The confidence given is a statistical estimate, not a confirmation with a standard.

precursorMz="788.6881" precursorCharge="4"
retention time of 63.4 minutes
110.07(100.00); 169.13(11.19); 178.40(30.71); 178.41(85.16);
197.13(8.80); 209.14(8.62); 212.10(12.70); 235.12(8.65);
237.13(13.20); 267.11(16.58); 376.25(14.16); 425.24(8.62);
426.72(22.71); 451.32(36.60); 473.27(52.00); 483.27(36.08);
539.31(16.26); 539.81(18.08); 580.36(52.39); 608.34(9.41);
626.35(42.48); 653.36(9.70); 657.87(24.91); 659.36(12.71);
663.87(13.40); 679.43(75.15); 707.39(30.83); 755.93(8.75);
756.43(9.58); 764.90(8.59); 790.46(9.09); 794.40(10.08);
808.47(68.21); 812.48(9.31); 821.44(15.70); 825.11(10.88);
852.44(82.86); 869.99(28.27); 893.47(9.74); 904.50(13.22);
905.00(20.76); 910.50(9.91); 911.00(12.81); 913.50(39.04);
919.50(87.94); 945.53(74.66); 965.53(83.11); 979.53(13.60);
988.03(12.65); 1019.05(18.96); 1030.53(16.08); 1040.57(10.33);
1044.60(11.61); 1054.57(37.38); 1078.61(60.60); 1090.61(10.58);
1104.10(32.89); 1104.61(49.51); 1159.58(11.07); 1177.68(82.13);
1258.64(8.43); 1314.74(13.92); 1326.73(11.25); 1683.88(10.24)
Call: [TMTpro]-AYSPELIVHPVLDSPNAVHEVEK[TMTpro] - very strong, 99%
Monoisotopic mass: 3150.7210 Da | Error: +0.7 ppm | Share of listed intensity explained: 83% | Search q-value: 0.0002 | Protein: ATP-dependent (S)-NAD(P)H-hydrate dehydratase (NAXD, Q8IW45) | Protein positions: 118-140 | Organism: Homo sapiens | Measured neutral mass: 3150.723 Da | Residues whose order the peaks leave open: P4-E5, P10-V11, P15-N16
Ions assigned:
110.07(100.00) (H immonium); 169.13(11.19) (int. PV-CO); 178.40(30.71) (none); 178.41(85.16) (none);
197.13(8.80) (int. PV); 209.14(8.62) (int. VH-CO); 212.10(12.70) (int. PN); 235.12(8.65) (int. HP);
237.13(13.20) (int. VH); 267.11(16.58) (int. HE); 376.25(14.16) (b1); 425.24(8.62) (int. PVLD);
426.72(22.71) (none); 451.32(36.60) (y1); 473.27(52.00) (y5(2+)); 483.27(36.08) (none);
539.31(16.26) (b2); 539.81(18.08) (none); 580.36(52.39) (y2); 608.34(9.41) (b3-H2O);
626.35(42.48) (b3); 653.36(9.70) (none); 657.87(24.91) (b9(2+)); 659.36(12.71) (none);
663.87(13.40) (y9(2+)); 679.43(75.15) (y3); 707.39(30.83) (y10(2+)); 755.93(8.75) (b11(2+));
756.43(9.58) (b11(2+)+i); 764.90(8.59) (y11(2+)); 790.46(9.09) (y4-H2O); 794.40(10.08) (none);
808.47(68.21) (y4); 812.48(9.31) (b12(2+)); 821.44(15.70) (y12(2+)); 825.11(10.88) (b20(3+));
852.44(82.86) (b5); 869.99(28.27) (b13(2+)); 893.47(9.74) (none); 904.50(13.22) (b14-H2O(2+));
905.00(20.76) (b14-H2O(2+)+i); 910.50(9.91) (y14-H2O(2+)); 911.00(12.81) (y14-NH3(2+)); 913.50(39.04) (b14(2+));
919.50(87.94) (y14(2+)); 945.53(74.66) (y5); 965.53(83.11) (b6); 979.53(13.60) (y15-NH3(2+));
988.03(12.65) (y15(2+)); 1019.05(18.96) (b16(2+)); 1030.53(16.08) (none); 1040.57(10.33) (none);
1044.60(11.61) (y6); 1054.57(37.38) (b17(2+)); 1078.61(60.60) (b7); 1090.61(10.58) (none);
1104.10(32.89) (b18(2+)); 1104.61(49.51) (b18(2+)+i); 1159.58(11.07) (none); 1177.68(82.13) (b8);
1258.64(8.43) (none); 1314.74(13.92) (b9); 1326.73(11.25) (y9); 1683.88(10.24) (none)

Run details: Species of origin: Homo sapiens. Sample conditions: strain: HCT116; material: cell lysate; extract: soluble fraction after 48-58 °C heat gradient; multiplexed treatments: water control, O-acetyl-ADP-ribose, ADP-ribose, nicotinamide, NAD, AMP (1 mM each). The peptides result from digestion with trypsin. Tandem mass spectra were obtained on Orbitrap Fusion Lumos by means of HCD fragmentation.